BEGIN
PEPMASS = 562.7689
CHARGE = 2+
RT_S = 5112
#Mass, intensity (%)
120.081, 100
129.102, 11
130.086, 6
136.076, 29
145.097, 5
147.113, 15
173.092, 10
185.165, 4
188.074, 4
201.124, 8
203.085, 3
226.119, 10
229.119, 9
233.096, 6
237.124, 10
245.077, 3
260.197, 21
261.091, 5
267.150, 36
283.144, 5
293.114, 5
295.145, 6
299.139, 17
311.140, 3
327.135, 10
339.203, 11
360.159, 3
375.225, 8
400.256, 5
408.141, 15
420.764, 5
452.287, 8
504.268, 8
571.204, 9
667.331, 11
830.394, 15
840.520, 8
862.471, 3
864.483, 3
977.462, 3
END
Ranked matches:
1) FFYYEDLK	99%
PTMs: none | Chemical formula: C57H73N9O15 | Precursor error: +0.6 ppm | Matched intensity: 77% | Backbone bonds with an ion: 7 of 7 | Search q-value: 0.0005 | Protein match: Glycine--tRNA ligase beta subunit (glyS, Q8RH44) | Taxon: Fusobacterium nucleatum | Observed mass: 1123.523 Da | Order not shown by the fragments: none
What each peak is: y1 (147.113), y2 (260.197), y3 (375.225), y4 (504.268), y5 (667.331), y6 (830.394), y7 (977.462), b2 (295.145), y1-H2O (129.102), y1-NH3 (130.086), a2 (267.150), DL-CO internal (201.124), DL internal (229.119), ED internal (245.077), FY-CO internal (283.144), YE internal (293.114), YY-CO internal (299.139), FY internal (311.140), YY internal (327.135), YED internal (408.141), YYED internal (571.204), imm F (120.081), imm Y (136.076)

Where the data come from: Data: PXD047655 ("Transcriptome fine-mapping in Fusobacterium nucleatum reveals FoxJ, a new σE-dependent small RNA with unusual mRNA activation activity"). Sample organism: Fusobacterium nucleatum subsp. nucleatum ATCC 23726. Experimental condition: strain: ATCC 23726; material: cells; genome: NZ_CP028109.1. The digestion used trypsin. Spectra were acquired by HCD fragmentation; the instrument was Orbitrap Fusion.